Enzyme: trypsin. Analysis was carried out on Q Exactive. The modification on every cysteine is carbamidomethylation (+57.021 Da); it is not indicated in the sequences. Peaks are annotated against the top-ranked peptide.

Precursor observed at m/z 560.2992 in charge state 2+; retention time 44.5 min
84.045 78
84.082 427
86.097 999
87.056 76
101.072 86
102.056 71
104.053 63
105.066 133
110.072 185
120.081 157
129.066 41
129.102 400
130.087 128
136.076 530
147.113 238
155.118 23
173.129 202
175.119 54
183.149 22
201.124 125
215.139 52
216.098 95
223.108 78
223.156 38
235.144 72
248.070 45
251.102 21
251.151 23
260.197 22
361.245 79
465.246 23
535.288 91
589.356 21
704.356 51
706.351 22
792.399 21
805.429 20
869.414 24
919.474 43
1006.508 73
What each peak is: {"147.113": "y1", "260.197": "y2", "361.245": "y3", "589.356": "y5", "805.429": "y7", "919.474": "y8", "1006.508": "y9", "201.124": "b2", "129.102": "y1-H2O", "130.087": "y1-NH3", "173.129": "a2", "84.082": "Imm-K-NH3", "86.097": "Imm-L/I", "87.056": "Imm-N"}
Leading candidate: LSNTDDITIK (confidence 0.99)
Modified residues: none
Elemental formula: C47H82N12O19
Matched intensity: 58%
Cleavages seen: 7 of 9
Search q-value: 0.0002
Precursor neutral mass: 1118.584 Da
Order taken from the database: T4-D5, D6-I7